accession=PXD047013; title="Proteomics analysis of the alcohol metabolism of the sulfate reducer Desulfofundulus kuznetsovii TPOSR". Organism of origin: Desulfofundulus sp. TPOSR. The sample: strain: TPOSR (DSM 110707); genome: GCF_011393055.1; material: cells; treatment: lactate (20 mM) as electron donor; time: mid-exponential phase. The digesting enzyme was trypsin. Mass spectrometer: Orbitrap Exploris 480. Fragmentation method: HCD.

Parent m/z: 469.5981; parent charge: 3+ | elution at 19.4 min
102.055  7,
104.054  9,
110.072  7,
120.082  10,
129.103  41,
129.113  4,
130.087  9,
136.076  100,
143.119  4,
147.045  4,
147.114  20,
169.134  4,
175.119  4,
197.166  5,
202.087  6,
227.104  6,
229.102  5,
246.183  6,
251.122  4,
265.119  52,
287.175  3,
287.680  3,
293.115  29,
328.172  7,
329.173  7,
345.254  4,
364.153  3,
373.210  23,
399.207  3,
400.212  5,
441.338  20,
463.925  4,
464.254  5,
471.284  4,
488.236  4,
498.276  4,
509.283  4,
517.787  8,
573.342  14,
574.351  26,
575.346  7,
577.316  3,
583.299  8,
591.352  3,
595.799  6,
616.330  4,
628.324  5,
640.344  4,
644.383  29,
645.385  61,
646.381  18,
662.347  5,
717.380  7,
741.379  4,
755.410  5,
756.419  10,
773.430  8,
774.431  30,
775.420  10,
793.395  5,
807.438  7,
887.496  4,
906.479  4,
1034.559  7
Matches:
1. KIMFGLTKDPEK: 0.99
Chemical formula: C64H107N15O18S | Calculated monoisotopic mass: 1405.7639 Da | Error: +6.1 ppm | Bonds covered: 8 of 11 | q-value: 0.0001 | Source protein: DUF4264 domain-containing protein (SAMN02745219_00904, A0A1M6DG56)
What each peak is: y1-H2O+ (129.10), b7-NH3+ (774.43), y3+ (373.21), y1+ (147.11), imm F (120.08), y1-NH3+ (130.09), imm M (104.05), b7-H2O+ (773.43), b9++ (517.79), y10++ (583.30), b9+ (1034.56), y6+ (717.38), imm E (102.06), y8+ (887.50), b9-NH3++ (509.28), y4+ (488.24), prec-NH3+++ (463.93), y5+ (616.33), b5+ (577.32)